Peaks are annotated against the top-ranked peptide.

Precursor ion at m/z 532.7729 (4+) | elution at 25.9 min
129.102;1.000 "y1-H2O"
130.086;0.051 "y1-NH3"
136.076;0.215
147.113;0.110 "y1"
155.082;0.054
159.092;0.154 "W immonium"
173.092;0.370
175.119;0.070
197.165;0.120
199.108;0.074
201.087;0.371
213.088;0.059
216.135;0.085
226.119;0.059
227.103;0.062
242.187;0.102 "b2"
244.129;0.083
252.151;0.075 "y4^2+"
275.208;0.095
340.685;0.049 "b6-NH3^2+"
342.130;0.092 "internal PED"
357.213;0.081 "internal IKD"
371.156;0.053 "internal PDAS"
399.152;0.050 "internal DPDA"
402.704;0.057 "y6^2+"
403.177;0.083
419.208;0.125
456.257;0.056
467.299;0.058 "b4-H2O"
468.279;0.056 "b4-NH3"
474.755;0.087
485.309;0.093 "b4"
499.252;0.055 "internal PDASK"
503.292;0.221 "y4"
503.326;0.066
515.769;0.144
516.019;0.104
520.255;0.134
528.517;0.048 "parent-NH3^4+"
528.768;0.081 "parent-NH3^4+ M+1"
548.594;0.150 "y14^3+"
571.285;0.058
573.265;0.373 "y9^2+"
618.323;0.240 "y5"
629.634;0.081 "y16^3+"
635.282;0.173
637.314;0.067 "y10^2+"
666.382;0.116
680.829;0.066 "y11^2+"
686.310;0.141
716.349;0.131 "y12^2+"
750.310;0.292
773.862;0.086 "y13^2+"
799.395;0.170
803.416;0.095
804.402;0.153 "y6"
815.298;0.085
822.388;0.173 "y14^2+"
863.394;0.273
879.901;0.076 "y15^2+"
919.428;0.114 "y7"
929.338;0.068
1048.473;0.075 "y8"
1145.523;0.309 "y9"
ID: KIKDPDASKPEDWDERAK, 0.99
PTMs: none
Chemical formula: C92H146N26O32
Explained intensity: 53%
Bonds covered: 14 of 17
Protein match: Calreticulin (CALR, P27797)
Location: 207-224
Stretches of unproven order: K1-I2, E15-A17

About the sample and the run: Organism of origin: Homo sapiens. Sample conditions: clinical group: histologically normal; time: fetal; material: gut; extract: basic reversed-phase peptide fractionation; method: basic reversed-phase fractionation, LTQ Orbitrap Elite; fraction: 10. Proteins were proteolysed with trypsin. The data were collected using HCD fragmentation.